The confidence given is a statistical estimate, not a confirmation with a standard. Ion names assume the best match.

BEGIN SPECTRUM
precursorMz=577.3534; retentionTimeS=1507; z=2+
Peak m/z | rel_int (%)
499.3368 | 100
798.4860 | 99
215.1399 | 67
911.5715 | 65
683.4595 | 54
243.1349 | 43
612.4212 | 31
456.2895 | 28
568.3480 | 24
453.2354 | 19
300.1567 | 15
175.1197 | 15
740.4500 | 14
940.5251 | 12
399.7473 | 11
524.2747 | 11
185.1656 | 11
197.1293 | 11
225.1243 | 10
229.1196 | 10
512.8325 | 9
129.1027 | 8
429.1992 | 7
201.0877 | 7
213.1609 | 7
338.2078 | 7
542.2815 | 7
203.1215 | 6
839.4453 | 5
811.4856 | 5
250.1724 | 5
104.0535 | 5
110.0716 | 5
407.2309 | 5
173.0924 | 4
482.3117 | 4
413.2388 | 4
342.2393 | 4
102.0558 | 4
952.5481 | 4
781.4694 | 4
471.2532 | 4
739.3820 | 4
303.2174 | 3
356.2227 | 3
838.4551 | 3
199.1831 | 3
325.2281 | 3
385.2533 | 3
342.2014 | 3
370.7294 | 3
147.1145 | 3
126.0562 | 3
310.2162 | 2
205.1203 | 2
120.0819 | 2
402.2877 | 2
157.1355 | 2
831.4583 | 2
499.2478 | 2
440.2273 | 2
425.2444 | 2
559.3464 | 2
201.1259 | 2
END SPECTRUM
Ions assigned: 175.1197 y1+, 303.2174 y2+, 402.2877 y3+, 499.3368 y4+, 612.4212 y5+, 683.4595 y6+, 798.4860 y7+, 399.7473 y7++, 911.5715 y8+, 456.2895 y8++, 512.8325 y9++, 243.1349 b2+, 356.2227 b3+, 542.2815 b5+, 385.2533 y3-NH3+, 482.3117 y4-NH3+, 225.1243 b2-H2O+, 338.2078 b3-H2O+, 453.2354 b4-H2O+, 524.2747 b5-H2O+, 102.0558 a1+, 215.1399 a2+, 568.3480 precursor-H2O++, 197.1293 internal PV, 201.1259 internal LD-CO, 229.1196 internal LD, 300.1567 internal LDA, 310.2162 internal LPV
Likeliest peptide: ELLDALPVKR [0.99]
Modifications: none
Mass error: +4.8 ppm
Backbone bonds with an ion: 9 of 9
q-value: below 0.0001
Protein's organism: Nitratidesulfovibrio vulgaris
Another precursor seems to contribute: IVEAPLAIGGGR, 2+, precursor 576.84. Ions: 213.1609 b2+, 342.2014 b3+, 413.2388 b4+, 740.4500 y8+, 811.4856 y9+, 940.5251 y10+

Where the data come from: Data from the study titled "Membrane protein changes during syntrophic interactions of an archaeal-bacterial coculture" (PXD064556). The study covers Nitratidesulfovibrio vulgaris str. Hildenborough and Methanococcus maripaludis S2. Sample details: material: whole cells; medium: CCMA medium, anaerobic, 37 °C; time: stationary phase. Proteolytic enzyme: trypsin. The instrument was Orbitrap Exploris 480, and the fragmentation method was HCD.